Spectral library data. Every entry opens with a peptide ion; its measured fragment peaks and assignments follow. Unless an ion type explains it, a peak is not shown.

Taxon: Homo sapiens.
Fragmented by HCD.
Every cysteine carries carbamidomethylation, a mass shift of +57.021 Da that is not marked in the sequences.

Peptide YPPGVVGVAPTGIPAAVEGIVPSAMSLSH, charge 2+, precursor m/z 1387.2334
```text
136.076:904 = imm(Y),
156.077:718 = y1+,
233.127:1577 = a2+,
243.109:2074 = y2+,
261.124:931 = b2+,
351.204:4467 = int PPGV,
353.217:579 = int PGVV,
443.224:757 = y4+,
450.272:4628 = int PPGVV,
507.295:749 = int PPGVVG,
514.267:2961 = b5+,
525.269:788 = int PAAVEG,
574.270:700 = y5+,
585.341:780 = a6+,
613.337:4182 = b6+,
645.303:678 = y6+,
670.359:1954 = b7+,
769.425:5698 = b8+,
812.463:811 = a9+,
829.384:9999 = y8+,
840.464:6469 = b9+,
928.459:2910 = y9+,
1098.563:1794 = y11+,
1208.666:3117 = b13+,
1305.688:2262 = y28++,
1565.797:2739 = y16+,
1934.005:1116 = y20+
```
Confidence in the match: 99%